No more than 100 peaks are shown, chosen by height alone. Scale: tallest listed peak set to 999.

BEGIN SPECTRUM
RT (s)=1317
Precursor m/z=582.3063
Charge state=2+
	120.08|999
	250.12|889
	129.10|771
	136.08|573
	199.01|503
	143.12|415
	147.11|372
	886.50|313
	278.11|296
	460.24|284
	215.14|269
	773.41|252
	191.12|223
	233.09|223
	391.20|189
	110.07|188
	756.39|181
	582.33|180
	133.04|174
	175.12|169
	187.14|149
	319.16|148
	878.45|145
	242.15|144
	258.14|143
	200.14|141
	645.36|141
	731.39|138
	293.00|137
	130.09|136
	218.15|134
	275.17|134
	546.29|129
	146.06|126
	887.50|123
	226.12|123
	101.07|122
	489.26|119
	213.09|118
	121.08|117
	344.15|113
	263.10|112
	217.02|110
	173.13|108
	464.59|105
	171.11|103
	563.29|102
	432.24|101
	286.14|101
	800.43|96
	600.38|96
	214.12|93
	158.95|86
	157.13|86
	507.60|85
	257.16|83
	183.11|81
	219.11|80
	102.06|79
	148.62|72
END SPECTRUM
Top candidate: NYIQVNIGDK (99%)
Formula: C51H82N14O17
Monoisotopic mass: 1162.5982 Da
Precursor mass error: -0.2 ppm
From protein: RNA helicase (H312_01872, A0A059F0M0)
Location: 299-308
Species: Anncaliia algerae
Observed mass: 1162.598 Da
Order not shown by the fragments: N1-Y2, G8-D9
Ion assignments: 101.07 imm Q | 129.10 y1-H2O | 130.09 y1-NH3 | 136.08 imm Y | 147.11 y1 | 250.12 a2 | 278.11 b2 | 286.14 internal-IGD | 319.16 y3 | 391.20 b3 | 432.24 y4 | 546.29 y5 | 645.36 y6 | 756.39 y7-NH3 | 773.41 y7 | 886.50 y8

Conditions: The sample material stems from Anncaliia algerae. Conditions of this sample: material: purified polar tubes from germinated spores; extract: total extract: 2.5% SDS with 100 mM DTT. Enzyme used for proteolysis: trypsin. Measured on Q Exactive HF (HCD).